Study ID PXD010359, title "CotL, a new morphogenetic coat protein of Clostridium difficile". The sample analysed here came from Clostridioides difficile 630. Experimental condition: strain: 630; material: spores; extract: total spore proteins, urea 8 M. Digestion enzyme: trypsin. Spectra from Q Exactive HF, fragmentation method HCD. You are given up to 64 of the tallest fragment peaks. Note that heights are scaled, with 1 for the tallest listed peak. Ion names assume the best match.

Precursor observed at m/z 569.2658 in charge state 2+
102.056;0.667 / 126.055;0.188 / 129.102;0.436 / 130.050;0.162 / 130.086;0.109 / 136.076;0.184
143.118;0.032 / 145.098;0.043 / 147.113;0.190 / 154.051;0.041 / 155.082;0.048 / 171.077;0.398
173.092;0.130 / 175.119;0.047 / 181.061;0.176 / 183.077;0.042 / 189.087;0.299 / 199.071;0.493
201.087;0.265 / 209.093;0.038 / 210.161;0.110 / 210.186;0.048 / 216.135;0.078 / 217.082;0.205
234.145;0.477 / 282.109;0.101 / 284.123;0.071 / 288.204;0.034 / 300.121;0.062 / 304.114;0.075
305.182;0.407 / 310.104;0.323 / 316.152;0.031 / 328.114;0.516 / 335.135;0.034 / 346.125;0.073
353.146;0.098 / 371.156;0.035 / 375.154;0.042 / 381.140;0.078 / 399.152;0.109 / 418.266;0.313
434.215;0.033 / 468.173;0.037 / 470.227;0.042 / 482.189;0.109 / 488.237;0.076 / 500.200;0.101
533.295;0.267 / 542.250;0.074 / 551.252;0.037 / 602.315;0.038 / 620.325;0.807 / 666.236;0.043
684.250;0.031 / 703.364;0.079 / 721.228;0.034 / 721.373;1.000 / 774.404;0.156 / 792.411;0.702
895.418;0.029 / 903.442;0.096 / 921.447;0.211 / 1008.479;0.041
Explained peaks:
a(1) 102.056
y(1)-H2O 129.102
y(1)-NH3 130.086
internal AT-CO 145.098
y(1) 147.113
internal AT-H2O 155.082
internal AT 173.092
internal EA-H2O 183.077
a(2) 189.087
b(2)-H2O 199.071
internal EA 201.087
y(2)-H2O 216.135
b(2) 217.082
y(2) 234.145
internal TSD 304.114
y(3) 305.182
internal SDL 316.152
b(3)-H2O 328.114
b(3) 346.125
internal ATSD 375.154
b(4)-H2O 399.152
y(4) 418.266
b(5)-H2O 500.200
y(5) 533.295
y(6)-H2O 602.315
y(6) 620.325
y(7)-H2O 703.364
y(7) 721.373
y(8)-H2O 774.404
y(8) 792.411
y(9)-H2O 903.442
y(9) 921.447
y(10) 1008.479
Potential peptides: {"ESEATSDLASK": "99%"}
Mods: none | Calculated monoisotopic mass: 1136.5197 Da | Precursor error: -2.3 ppm | Intensity explained: 75% | Bond coverage: 10 of 10 | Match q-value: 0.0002 | Neutral mass: 1136.517 Da